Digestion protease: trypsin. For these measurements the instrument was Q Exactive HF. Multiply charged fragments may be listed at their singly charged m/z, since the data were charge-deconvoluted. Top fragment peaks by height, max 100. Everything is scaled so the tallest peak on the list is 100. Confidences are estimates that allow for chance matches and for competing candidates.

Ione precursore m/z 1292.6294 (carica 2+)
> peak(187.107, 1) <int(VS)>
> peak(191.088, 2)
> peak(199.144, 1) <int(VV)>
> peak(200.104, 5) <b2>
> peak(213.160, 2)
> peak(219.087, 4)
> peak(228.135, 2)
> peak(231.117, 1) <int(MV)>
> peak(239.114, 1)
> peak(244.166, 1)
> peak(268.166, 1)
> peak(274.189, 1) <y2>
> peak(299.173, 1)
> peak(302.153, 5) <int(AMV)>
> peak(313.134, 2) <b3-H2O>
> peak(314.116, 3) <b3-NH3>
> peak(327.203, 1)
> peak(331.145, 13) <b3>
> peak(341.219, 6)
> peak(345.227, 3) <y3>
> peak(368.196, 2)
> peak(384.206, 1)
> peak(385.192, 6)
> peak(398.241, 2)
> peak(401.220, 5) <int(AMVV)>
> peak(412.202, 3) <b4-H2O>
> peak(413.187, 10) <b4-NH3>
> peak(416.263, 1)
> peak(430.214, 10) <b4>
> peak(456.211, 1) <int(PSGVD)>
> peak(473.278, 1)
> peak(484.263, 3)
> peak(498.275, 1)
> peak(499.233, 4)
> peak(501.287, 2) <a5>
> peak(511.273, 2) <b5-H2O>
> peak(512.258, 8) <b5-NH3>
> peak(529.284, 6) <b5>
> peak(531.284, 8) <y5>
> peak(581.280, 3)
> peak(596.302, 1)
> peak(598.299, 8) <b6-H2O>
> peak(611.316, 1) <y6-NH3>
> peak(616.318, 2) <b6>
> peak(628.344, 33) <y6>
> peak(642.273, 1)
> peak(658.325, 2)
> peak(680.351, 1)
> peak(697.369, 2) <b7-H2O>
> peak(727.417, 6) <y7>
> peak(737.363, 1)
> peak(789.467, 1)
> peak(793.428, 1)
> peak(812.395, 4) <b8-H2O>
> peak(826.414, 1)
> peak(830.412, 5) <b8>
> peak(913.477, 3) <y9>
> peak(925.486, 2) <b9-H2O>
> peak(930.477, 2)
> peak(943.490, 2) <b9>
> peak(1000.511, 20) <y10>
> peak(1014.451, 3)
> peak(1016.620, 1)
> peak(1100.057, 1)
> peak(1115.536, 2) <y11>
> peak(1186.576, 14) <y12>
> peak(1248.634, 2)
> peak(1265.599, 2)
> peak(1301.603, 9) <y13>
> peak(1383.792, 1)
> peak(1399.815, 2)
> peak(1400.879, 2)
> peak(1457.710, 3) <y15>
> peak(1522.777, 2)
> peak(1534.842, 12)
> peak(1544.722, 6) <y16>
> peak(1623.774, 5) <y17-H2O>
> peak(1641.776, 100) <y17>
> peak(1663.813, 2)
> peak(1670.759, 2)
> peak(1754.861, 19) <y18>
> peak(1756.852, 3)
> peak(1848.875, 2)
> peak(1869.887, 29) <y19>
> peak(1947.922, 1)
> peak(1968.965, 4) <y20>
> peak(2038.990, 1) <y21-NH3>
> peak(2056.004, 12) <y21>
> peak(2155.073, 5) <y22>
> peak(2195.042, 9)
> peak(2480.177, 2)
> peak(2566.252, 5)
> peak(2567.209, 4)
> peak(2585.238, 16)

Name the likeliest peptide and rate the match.
QAMVVSVDLPSGVDADSGEVPGEAVR
Confidence: confident, 99%

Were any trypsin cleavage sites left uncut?
No site was missed.

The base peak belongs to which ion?
m/z 1641.776: y17, the last 17 residues (PSGVDADSGEVPGEAVR), charge 1+.

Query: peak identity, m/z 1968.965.
The peak at m/z 1968.965 is assigned to y20, which represents the last 20 residues (VDLPSGVDADSGEVPGEAVR), charge 1+.

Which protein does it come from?
Bifunctional NAD(P)H-hydrate repair enzyme (nnr, A0ABY3Z4M9), residues 142 to 167.